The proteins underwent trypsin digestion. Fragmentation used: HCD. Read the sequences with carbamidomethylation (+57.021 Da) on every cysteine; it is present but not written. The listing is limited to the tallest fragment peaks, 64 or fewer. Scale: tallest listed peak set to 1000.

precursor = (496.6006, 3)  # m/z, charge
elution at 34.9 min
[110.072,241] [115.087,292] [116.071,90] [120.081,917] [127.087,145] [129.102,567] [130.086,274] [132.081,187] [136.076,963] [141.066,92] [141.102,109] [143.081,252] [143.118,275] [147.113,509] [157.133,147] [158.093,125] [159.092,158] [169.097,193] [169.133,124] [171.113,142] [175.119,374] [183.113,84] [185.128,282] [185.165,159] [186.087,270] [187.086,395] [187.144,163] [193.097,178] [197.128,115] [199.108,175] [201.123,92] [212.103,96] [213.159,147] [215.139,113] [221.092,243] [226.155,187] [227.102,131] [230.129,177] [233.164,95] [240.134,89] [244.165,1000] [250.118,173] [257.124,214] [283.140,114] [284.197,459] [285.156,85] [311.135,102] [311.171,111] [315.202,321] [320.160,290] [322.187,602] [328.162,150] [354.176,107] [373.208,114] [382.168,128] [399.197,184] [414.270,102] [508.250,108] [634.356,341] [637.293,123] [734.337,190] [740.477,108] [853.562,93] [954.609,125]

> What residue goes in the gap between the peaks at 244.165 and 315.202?
Observed 71.037, residue mass 71.037, matched to alanine (A).

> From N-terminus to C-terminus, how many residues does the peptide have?
It contains 16 residues.

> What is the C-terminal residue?
Lysine [K].

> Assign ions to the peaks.
  147.113 y1 +K
  244.165 y2 +P
  315.202 y3 +A
  414.270 y4 +V
  634.356 y6 +GY
  143.081 b2 +AA
  328.162 b4 +AN
  399.197 b5 +A
  129.102 y1-H2O
  130.086 y1-NH3
  226.155 y2-H2O
  311.135 b4-NH3
  382.168 b5-NH3
  115.087 a2
  257.124 internal-AAN
  285.156 internal-NAV
  320.160 internal-VGY
  136.076 imm. Y

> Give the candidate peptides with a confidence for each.
AAANAVEGAVGYVAPK 99%

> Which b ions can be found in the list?
b2, b4 and b5.